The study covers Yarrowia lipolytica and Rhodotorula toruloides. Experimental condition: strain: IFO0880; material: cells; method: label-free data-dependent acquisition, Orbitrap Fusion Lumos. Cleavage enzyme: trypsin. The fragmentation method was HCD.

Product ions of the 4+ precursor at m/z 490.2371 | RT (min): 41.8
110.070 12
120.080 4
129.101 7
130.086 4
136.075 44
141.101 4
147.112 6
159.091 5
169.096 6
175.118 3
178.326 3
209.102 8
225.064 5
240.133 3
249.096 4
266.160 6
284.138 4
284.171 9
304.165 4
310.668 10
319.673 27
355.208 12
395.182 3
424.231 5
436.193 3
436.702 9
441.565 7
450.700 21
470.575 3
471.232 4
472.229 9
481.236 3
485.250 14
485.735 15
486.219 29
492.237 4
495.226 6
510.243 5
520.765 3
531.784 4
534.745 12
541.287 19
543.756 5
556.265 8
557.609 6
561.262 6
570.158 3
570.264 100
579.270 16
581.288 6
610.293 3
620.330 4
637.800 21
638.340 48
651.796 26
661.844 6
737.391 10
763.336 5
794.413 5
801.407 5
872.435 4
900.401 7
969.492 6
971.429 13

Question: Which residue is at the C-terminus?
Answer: Lysine [K].

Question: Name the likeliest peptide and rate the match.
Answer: ESAADHGLHAPAYPWAHK [99%]

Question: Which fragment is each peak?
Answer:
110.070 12 immonium H
120.080 4 ?
129.101 7 y1-H2O
130.086 4 y1-NH3
136.075 44 immonium Y
141.101 4 internal AP-CO
147.112 6 y1
159.091 5 immonium W
169.096 6 internal AP
175.118 3 ?
178.326 3 ?
209.102 8 internal HA
225.064 5 ?
240.133 3 internal APA
249.096 4 ?
266.160 6 y2-H2O
284.138 4 internal PW
284.171 9 y2
304.165 4 ?
310.668 10 ?
319.673 27 y5^2
355.208 12 y3
395.182 3 internal WAH
424.231 5 ?
436.193 3 ?
436.702 9 ?
441.565 7 ?
450.700 21 b9-H2O^2
470.575 3 ?
471.232 4 ?
472.229 9 ?
481.236 3 ?
485.250 14 y8^2
485.735 15 precursor-H2O^4
486.219 29 b10-H2O^2
492.237 4 internal PWAH
495.226 6 b10^2
510.243 5 ?
520.765 3 y9^2
531.784 4 ?
534.745 12 b11-H2O^2
541.287 19 y4
543.756 5 b11^2
556.265 8 ?
557.609 6 y15^3
561.262 6 ?
570.158 3 ?
570.264 100 b12-H2O^2
579.270 16 b12^2
581.288 6 y16^3
610.293 3 y17^3
620.330 4 ?
637.800 21 ?
638.340 48 y5
651.796 26 b13-H2O^2
661.844 6 ?
737.391 10 ?
763.336 5 b8-H2O
794.413 5 ?
801.407 5 y6
872.435 4 y7
900.401 7 b9-H2O
969.492 6 y8
971.429 13 b10-H2O

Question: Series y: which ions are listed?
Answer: y1, y2, y3, y4, y5, y6, y7, y8, y9, y15, y16 and y17.

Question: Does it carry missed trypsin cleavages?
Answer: Zero missed sites.